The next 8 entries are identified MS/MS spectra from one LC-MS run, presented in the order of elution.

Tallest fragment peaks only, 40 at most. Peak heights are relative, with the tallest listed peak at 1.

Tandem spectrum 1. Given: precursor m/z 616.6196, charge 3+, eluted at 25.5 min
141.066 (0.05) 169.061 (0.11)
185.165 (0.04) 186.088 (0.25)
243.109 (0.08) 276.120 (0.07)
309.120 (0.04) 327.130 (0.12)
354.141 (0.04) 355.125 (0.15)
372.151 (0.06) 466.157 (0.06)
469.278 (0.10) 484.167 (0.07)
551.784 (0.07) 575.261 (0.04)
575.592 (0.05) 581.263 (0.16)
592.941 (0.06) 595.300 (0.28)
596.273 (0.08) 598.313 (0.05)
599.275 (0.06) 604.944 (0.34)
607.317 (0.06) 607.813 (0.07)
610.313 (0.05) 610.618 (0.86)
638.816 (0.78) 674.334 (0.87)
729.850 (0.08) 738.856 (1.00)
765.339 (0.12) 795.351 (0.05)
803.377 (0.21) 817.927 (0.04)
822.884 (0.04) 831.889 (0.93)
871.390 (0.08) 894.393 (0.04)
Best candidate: ANGEEASSC[Carbamidomethyl]AWVSRAPR, probability 0.90
Mods: carbamidomethylation on C9; Elemental formula: C75H118N26O27S; Monoisotopic mass: 1846.8380 Da; Mass error: -0.6 ppm; Intensity explained: 77%
Peak assignments:
- 551.784: y9²⁺
- 595.300: y10²⁺
- 638.816: y11²⁺
- 674.334: y12²⁺
- 738.856: y13²⁺
- 803.377: y14²⁺
- 831.889: y15²⁺
- 592.941: y16³⁺
- 186.088: b2
- 243.109: b3
- 372.151: b4
- 729.850: y13-H2O²⁺
- 822.884: y15-H2O²⁺
- 169.061: b2-NH3
- 354.141: b4-H2O
- 355.125: b4-NH3
- 484.167: b5-NH3
- 610.618: precursor-H2O³⁺

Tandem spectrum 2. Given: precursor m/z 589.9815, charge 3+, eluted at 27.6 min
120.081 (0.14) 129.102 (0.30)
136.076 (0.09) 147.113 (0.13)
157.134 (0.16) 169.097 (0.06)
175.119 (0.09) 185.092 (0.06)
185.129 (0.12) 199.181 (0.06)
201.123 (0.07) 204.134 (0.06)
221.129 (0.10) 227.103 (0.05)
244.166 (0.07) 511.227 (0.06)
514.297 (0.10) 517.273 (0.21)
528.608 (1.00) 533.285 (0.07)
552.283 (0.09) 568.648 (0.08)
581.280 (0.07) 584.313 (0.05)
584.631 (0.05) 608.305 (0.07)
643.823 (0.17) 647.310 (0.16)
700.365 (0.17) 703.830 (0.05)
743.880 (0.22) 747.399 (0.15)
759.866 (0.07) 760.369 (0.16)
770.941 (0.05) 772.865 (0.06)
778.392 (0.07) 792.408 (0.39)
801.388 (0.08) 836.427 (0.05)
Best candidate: LAPSLAQNSLC[Carbamidomethyl]RQPGR, probability 0.90
Mods: carbamidomethylation on C11; Elemental formula: C73H126N26O23S; Monoisotopic mass: 1766.9210 Da; Mass error: +1.0 ppm; Intensity explained: 47%
Peak assignments:
- 175.119: y1
- 608.305: y10²⁺
- 643.823: y11²⁺
- 700.365: y12²⁺
- 743.880: y13²⁺
- 792.408: y14²⁺
- 528.608: y14³⁺
- 552.283: y15³⁺
- 185.129: b2
- 157.134: a2

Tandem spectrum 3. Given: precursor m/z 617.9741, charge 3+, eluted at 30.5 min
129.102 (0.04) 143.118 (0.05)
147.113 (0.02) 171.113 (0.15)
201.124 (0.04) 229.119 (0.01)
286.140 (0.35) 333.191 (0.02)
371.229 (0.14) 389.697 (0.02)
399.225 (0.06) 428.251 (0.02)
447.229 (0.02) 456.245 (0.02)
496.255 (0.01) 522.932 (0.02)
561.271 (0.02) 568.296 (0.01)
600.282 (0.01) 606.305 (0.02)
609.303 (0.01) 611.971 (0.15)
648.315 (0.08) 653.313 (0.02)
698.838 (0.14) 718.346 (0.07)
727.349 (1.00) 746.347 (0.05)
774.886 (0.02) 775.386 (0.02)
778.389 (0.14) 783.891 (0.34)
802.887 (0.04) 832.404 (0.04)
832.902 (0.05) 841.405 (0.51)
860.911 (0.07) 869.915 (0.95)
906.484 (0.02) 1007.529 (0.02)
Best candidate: LGDLGTC[Carbamidomethyl]QTKPGQYWK, probability 0.99
Mods: carbamidomethylation on C7; Elemental formula: C82H126N22O25S; Monoisotopic mass: 1850.8985 Da; Mass error: +1.1 ppm; Intensity explained: 97%
Peak assignments:
- 147.113: y1
- 333.191: y2
- 496.255: y3
- 778.389: y6
- 389.697: y6²⁺
- 906.484: y7
- 1007.529: y8
- 568.296: y9²⁺
- 648.315: y10²⁺
- 698.838: y11²⁺
- 727.349: y12²⁺
- 783.891: y13²⁺
- 522.932: y13³⁺
- 841.405: y14²⁺
- 561.271: y14³⁺
- 869.915: y15²⁺
- 171.113: b2
- 286.140: b3
- 399.225: b4
- 456.245: b5
- 129.102: y1-H2O
- 606.305: y4-H2O
- 718.346: y12-H2O²⁺
- 774.886: y13-H2O²⁺
- 832.404: y14-H2O²⁺
- 860.911: y15-H2O²⁺
- 143.118: a2
- 371.229: a4
- 428.251: a5
- 611.971: precursor-H2O³⁺
- 201.124: int(DL-CO)
- 229.119: int(DL)
- 775.386: y13-H2O²⁺+i
- 832.902: y14-H2O²⁺+i

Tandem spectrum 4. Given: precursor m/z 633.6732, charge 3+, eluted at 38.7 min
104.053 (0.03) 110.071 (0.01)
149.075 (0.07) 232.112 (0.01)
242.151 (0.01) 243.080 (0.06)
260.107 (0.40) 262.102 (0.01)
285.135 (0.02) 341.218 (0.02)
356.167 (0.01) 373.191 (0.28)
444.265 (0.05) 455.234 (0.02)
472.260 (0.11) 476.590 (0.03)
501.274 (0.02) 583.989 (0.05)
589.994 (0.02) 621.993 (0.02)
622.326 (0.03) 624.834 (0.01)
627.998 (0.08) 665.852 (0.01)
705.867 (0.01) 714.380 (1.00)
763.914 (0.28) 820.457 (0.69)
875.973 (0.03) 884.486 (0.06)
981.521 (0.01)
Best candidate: MQLVPSIEERETPLTR, probability 0.90
Mods: none; Elemental formula: C81H139N23O27S; Monoisotopic mass: 1897.9931 Da; Mass error: +2.4 ppm; Intensity explained: 92%
Peak assignments:
- 501.274: y8²⁺
- 665.852: y11²⁺
- 714.380: y12²⁺
- 763.914: y13²⁺
- 820.457: y14²⁺
- 884.486: y15²⁺
- 589.994: y15³⁺
- 260.107: b2
- 373.191: b3
- 472.260: b4
- 705.867: y12-NH3²⁺
- 875.973: y15-NH3²⁺
- 243.080: b2-NH3
- 356.167: b3-NH3
- 455.234: b4-NH3
- 232.112: a2
- 444.265: a4
- 627.998: precursor-NH3³⁺
- 242.151: int(QL)
- 341.218: int(QLV)
- 104.053: imm M

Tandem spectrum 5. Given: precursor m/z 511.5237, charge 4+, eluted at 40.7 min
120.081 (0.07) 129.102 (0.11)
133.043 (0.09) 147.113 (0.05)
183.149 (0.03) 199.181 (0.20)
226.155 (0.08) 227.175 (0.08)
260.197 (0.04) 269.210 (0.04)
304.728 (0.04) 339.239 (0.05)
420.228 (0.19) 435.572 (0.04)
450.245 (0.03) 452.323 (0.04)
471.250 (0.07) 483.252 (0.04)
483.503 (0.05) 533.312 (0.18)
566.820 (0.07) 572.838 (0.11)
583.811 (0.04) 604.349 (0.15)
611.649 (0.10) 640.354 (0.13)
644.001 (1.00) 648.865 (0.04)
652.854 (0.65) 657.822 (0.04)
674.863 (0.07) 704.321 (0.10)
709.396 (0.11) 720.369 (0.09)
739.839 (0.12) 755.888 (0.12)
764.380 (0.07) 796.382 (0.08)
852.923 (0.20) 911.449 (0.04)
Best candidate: LPKLLAC[Carbamidomethyl]QHAFC[Carbamidomethyl]AIC[Carbamidomethyl]LK, probability 0.99
Mods: carbamidomethylation on C7, carbamidomethylation on C12 and carbamidomethylation on C15; Elemental formula: C91H151N25O22S3; Monoisotopic mass: 2042.0628 Da; Mass error: +1.4 ppm; Intensity explained: 73%
Peak assignments:
- 147.113: y1
- 260.197: y2
- 420.228: y3
- 533.312: y4
- 604.349: y5
- 764.380: y6
- 911.449: y7
- 704.321: y11²⁺
- 739.839: y12²⁺
- 796.382: y13²⁺
- 852.923: y14²⁺
- 611.649: y15³⁺
- 644.001: y16³⁺
- 483.252: y16⁴⁺
- 339.239: b3
- 452.323: b4
- 566.820: b10²⁺
- 640.354: b11²⁺
- 720.369: b12²⁺
- 755.888: b13²⁺
- 129.102: y1-H2O
- 183.149: a2
- 199.181: int(LL-CO)
- 226.155: int(PK)
- 227.175: int(LL)
- 120.081: imm F
- 133.043: imm C(cam)
- 483.503: y16⁴⁺+i

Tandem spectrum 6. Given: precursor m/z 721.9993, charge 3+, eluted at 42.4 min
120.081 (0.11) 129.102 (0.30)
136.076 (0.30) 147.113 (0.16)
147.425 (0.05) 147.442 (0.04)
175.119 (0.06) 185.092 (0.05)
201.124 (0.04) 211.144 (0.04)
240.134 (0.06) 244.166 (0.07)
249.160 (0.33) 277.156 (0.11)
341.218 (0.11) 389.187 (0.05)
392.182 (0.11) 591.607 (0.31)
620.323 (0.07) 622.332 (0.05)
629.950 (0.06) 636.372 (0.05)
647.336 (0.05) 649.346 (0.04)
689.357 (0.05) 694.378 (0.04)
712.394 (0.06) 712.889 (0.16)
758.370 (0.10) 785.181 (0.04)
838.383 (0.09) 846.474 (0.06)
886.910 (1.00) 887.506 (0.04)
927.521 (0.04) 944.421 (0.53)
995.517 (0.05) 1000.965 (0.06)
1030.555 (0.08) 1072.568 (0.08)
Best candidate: YLDPC[Carbamidomethyl]TFEEERLLYC[Carbamidomethyl]R, probability 0.90
Mods: carbamidomethylation on C5 and carbamidomethylation on C15; Elemental formula: C95H142N24O30S2; Monoisotopic mass: 2162.9765 Da; Mass error: -0.2 ppm; Intensity explained: 62%
Peak assignments:
- 175.119: y1
- 758.370: y11²⁺
- 838.383: y12²⁺
- 886.910: y13²⁺
- 591.607: y13³⁺
- 944.421: y14²⁺
- 629.950: y14³⁺
- 1000.965: y15²⁺
- 277.156: b2
- 392.182: b3
- 249.160: a2
- 120.081: imm F
- 136.076: imm Y

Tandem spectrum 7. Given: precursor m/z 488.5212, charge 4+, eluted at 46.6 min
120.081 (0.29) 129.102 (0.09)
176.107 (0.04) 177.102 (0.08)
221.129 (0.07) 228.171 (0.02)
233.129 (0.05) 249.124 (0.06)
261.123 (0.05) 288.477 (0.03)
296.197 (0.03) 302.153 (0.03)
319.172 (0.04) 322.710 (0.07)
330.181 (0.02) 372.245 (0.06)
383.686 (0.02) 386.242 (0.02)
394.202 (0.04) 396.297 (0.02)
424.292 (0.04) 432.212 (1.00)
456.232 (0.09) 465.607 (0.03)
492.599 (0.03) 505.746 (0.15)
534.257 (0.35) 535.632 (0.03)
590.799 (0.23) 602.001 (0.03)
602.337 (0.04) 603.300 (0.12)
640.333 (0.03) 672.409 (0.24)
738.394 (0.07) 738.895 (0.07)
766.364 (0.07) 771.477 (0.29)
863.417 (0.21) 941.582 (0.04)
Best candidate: FTVKPVVLGFPYFHSGR, probability 0.99
Mods: none; Elemental formula: C96H139N23O21; Monoisotopic mass: 1950.0516 Da; Mass error: +2.1 ppm; Intensity explained: 90%
Peak assignments:
- 319.172: y3
- 456.232: y4
- 603.300: y5
- 302.153: y5²⁺
- 766.364: y6
- 383.686: y6²⁺
- 863.417: y7
- 432.212: y7²⁺
- 288.477: y7³⁺
- 505.746: y8²⁺
- 534.257: y9²⁺
- 590.799: y10²⁺
- 394.202: y10³⁺
- 640.333: y11²⁺
- 738.394: y13²⁺
- 492.599: y13³⁺
- 602.001: y16³⁺
- 249.124: b2
- 672.409: b6
- 771.477: b7
- 386.242: b7²⁺
- 941.582: b9
- 330.181: b3-H2O
- 221.129: a2
- 228.171: int(VK)
- 233.129: int(PY-CO)
- 261.123: int(PY)
- 296.197: int(PVV)
- 424.292: int(VKPV)
- 120.081: imm F
- 602.337: y16³⁺+i
- 738.895: y13²⁺+i

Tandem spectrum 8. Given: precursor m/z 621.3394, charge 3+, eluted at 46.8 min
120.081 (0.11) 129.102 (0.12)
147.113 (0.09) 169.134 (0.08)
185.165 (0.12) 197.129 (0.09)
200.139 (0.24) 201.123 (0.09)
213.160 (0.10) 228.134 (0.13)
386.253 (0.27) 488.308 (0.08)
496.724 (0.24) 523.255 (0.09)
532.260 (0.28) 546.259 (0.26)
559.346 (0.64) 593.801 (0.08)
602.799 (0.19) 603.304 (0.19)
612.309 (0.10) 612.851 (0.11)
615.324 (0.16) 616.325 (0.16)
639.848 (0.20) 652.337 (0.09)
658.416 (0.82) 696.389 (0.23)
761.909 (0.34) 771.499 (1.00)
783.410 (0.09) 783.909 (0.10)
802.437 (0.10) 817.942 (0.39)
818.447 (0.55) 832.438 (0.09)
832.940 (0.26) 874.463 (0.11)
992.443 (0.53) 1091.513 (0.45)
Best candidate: NLSRDFSDGVLVAEVIK, probability 0.90
Mods: none; Elemental formula: C82H136N22O27; Monoisotopic mass: 1860.9945 Da; Mass error: +1.0 ppm; Intensity explained: 72%
Peak assignments:
- 147.113: y1
- 488.308: y4
- 559.346: y5
- 658.416: y6
- 771.499: y7
- 386.253: y7²⁺
- 817.942: y15²⁺
- 228.134: b2
- 992.443: b9
- 496.724: b9²⁺
- 1091.513: b10
- 546.259: b10²⁺
- 602.799: b11²⁺
- 652.337: b12²⁺
- 129.102: y1-H2O
- 593.801: b11-H2O²⁺
- 200.139: a2
- 185.165: int(VL-CO)
- 201.123: int(LS)
- 213.160: int(VL)
- 120.081: imm F
- 603.304: b11²⁺+i
- 818.447: y15²⁺+i

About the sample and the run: Experimental condition: run type: standard. MS/MS fragmentation: HCD. Material: synthetic peptides.